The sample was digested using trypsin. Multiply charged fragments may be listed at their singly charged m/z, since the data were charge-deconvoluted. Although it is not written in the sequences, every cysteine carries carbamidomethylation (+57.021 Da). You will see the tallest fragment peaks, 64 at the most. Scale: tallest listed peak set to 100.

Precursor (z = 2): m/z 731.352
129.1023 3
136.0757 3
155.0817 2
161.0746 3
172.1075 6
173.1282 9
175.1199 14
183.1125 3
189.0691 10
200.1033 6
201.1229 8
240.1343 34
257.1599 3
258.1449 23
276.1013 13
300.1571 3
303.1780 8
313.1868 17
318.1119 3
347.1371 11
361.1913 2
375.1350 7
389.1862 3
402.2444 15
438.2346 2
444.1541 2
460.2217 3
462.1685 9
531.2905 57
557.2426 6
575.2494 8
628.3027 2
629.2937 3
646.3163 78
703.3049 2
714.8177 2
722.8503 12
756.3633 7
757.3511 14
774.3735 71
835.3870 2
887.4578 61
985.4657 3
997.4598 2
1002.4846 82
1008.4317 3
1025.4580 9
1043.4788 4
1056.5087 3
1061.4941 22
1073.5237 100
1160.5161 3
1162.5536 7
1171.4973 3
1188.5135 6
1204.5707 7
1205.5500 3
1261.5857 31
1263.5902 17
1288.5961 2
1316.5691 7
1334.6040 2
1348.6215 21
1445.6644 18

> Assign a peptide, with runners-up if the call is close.
  LSGMADLQN(deam)EVQR (prob. 99%)

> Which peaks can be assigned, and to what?
y1 at 175.1199, y2 at 303.1780, y3 at 402.2444, y4 at 531.2905, y5 at 646.3163, y6 at 774.3735, y7 at 887.4578, y8 at 1002.4846, y9 at 1073.5237, y10 at 1204.5707, y11 at 1261.5857, y12 at 1348.6215, b2 at 201.1229, b3 at 258.1449, b4 at 389.1862, b5 at 460.2217, b6 at 575.2494, y5-H2O at 628.3027, y5-NH3 at 629.2937, y6-H2O at 756.3633, y6-NH3 at 757.3511, y8-NH3 at 985.4657, y9-NH3 at 1056.5087, b2-H2O at 183.1125, b3-H2O at 240.1343, b6-H2O at 557.2426, a2 at 173.1282, a4 at 361.1913, int GM-CO at 161.0746, int GM at 189.0691, int SGM at 276.1013, int ADL at 300.1571, int MAD at 318.1119, int SGMA at 347.1371, int GMAD at 375.1350

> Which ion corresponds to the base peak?
m/z 1073.5237 is identified as y9, representing the last 9 residues (ADLQNEVQR), charge 1+.

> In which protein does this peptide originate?
Ribosome-binding protein 1-like isoform X1 (LOC113504836, A0A7E5WSG9, Trichoplusia ni), residues 566 to 578.